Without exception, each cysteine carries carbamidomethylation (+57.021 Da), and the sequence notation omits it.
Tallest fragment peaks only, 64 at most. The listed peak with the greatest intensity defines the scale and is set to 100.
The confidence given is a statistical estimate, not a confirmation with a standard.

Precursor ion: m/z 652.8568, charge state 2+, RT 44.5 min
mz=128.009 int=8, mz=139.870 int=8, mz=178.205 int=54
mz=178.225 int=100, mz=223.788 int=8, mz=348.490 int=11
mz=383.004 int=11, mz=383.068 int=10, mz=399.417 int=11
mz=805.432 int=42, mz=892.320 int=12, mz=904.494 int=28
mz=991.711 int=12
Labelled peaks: 805.432 is y(7), 904.494 is y(8) +V
Suggested sequence: ASK[GG]VSVETLEK
Probability correct: 0.60

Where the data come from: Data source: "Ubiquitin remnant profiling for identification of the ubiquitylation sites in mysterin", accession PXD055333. The biological source of the sample is Homo sapiens. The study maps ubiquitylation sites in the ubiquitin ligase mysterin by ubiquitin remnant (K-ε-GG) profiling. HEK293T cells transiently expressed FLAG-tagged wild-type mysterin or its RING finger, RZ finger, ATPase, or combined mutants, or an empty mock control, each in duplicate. For digestion, trypsin was used. These are HCD spectra acquired on Orbitrap Fusion Lumos.